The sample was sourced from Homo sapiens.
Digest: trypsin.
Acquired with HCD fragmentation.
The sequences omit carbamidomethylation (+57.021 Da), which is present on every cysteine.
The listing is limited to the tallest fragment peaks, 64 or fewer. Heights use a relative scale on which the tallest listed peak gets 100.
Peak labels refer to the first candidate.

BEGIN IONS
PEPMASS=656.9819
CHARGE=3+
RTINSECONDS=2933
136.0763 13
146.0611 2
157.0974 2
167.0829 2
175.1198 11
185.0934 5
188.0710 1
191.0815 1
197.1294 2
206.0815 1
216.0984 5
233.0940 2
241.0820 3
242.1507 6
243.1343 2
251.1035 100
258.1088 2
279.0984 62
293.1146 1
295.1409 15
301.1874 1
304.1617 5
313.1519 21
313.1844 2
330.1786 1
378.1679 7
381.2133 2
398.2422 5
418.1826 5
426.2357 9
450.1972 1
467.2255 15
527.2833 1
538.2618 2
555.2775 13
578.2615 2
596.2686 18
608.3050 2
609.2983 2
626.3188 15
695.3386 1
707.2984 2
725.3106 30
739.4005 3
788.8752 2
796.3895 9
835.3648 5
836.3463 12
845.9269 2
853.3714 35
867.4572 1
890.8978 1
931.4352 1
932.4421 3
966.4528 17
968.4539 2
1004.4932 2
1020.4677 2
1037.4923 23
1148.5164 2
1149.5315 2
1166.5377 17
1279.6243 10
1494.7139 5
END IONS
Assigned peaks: 175.12: y1, 304.16: y2, 467.23: y3, 596.27: y4, 725.31: y5, 853.37: y6, 966.45: y7, 1037.49: y8, 1166.54: y9, 1279.62: y10, 1494.71: y12, 796.39: y13^2, 845.93: y14^2, 279.10: b2, 378.17: b3, 932.44: b8, 450.20: y3-NH3, 578.26: y4-H2O, 707.30: y5-H2O, 835.36: y6-H2O, 836.35: y6-NH3, 418.18: y6-H2O^2, 1020.47: y8-NH3, 1148.52: y9-H2O, 695.34: y11-H2O^2, 251.10: a2, 157.10: internal-PS-CO, 167.08: internal-PS-H2O, 185.09: internal-PS, 197.13: internal-VP, 216.10: internal-SQ, 242.15: internal-QL, 243.13: internal-LE, 258.11: internal-QE, 293.11: internal-EY, 295.14: internal-PSQ-H2O, 313.15: internal-PSQ, 426.24: internal-PSQL, 555.28: internal-PSQLE, 626.32: internal-PSQLEA, 136.08: immonium Y
Sequences that fit:
#1 DYVPSQLEALQEEYER (99%)
Formula: C86H129N21O32; Calculated monoisotopic mass: 1967.9113 Da; Precursor error: +6.4 ppm; Explained intensity: 92%; Bond coverage: 13 of 15; Source protein: Intraflagellar transport protein 172 homolog (IFT172, Q9UG01); Residues: 1251-1266; Taxon: Homo sapiens; Precursor neutral mass: 1967.924 Da; Order not shown by the fragments: D1-Y2, S5-Q6